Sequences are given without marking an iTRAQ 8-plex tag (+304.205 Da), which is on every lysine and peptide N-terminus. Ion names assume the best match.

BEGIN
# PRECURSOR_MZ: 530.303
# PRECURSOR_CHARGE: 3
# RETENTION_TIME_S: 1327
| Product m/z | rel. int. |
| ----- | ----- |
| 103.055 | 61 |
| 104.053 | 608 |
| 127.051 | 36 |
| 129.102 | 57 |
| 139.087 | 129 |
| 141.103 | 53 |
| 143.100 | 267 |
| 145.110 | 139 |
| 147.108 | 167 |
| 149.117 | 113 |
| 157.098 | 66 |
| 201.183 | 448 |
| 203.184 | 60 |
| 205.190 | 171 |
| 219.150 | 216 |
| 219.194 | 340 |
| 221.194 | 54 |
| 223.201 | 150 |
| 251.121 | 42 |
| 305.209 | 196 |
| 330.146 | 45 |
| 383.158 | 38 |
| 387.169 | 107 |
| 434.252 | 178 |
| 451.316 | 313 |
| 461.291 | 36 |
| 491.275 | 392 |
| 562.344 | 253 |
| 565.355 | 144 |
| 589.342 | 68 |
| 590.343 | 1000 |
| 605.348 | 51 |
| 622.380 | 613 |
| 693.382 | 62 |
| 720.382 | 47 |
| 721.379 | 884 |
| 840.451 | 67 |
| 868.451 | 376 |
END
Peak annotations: 451.316 -> y_1, 565.355 -> y_2, 622.380 -> y_3, 434.252 -> b_1, 491.275 -> b_2, 590.343 -> b_3, 721.379 -> b_4, 868.451 -> b_5, 605.348 -> y_3-NH3, 562.344 -> a_3, 840.451 -> a_5, 129.102 -> internal-GV-CO, 157.098 -> internal-GV, 104.053 -> imm M, 305.209 -> tag ion
Assignment: EGVMFVGNK
Estimated confidence: 99%
Other possibilities: none found
Mods: only the fixed ones
Chemical formula: C57[13C]14H117N17[15N]2O19S
Calculated monoisotopic mass: 1587.8904 Da
Cleavages seen: 8 of 8
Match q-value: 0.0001
Observed mass: 1587.887 Da
Stretches of unproven order: none

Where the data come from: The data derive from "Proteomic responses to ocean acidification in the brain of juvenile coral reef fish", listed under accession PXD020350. Organism of origin: Acanthochromis polyacanthus. Sample conditions: material: whole brain; time: juvenile, 5 weeks old; extract: protein, tryptic peptides, SCX fractionated; mixed channels: control and elevated CO2 (short-term, long-term, inter-generational) for sensitive and tolerant parental phenotypes. The protein sample was treated with trypsin for digestion. Data were collected on Q Exactive HF.